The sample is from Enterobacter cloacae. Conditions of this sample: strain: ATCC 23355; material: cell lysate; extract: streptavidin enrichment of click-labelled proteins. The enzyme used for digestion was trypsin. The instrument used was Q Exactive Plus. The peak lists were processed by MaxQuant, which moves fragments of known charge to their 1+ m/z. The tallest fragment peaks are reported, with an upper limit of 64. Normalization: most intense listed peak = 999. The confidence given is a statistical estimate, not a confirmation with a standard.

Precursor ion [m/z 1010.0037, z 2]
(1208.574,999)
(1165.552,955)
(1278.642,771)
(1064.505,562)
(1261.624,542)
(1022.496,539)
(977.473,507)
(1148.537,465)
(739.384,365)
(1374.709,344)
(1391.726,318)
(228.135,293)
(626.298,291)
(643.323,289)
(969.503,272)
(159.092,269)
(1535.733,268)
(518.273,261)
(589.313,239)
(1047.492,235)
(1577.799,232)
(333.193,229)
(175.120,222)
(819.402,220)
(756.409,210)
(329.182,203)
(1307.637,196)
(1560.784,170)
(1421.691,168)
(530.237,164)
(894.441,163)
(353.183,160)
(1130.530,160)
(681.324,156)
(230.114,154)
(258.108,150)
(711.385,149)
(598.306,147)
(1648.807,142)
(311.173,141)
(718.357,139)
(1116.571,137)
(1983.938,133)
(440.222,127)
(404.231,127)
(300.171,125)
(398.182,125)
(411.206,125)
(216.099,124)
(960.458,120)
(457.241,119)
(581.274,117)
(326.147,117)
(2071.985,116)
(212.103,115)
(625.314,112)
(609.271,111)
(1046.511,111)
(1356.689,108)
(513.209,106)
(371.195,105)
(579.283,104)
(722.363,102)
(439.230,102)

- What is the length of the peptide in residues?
  Residue count: 17.

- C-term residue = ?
  The residue is arginine (R).

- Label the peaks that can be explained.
  immonium W = 159.092, y1 = 175.120, a2 = 230.114, b2 = 258.108, b3-H2O = 353.183, b3 = 371.195, y5 = 681.324, y7 = 894.441, y9 = 1022.496, y10 = 1208.574, y11 = 1307.637, y12 = 1421.691, y13 = 1535.733, y14 = 1648.807

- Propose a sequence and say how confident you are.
  EQLLNNVWGANVYVEDR - 99%

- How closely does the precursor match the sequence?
  m/z calculated: 1010.0002. Resulting error: +3.5 ppm.

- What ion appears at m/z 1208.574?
  The peak at m/z 1208.574 comes from y10, that is, the last 10 residues (WGANVYVEDR), charge 1+.

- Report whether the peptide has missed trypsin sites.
  No missed cleavages.

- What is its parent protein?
  Phosphate regulon transcriptional regulatory protein PhoB (phoB, A0A7H8UK57), residues 177 to 193.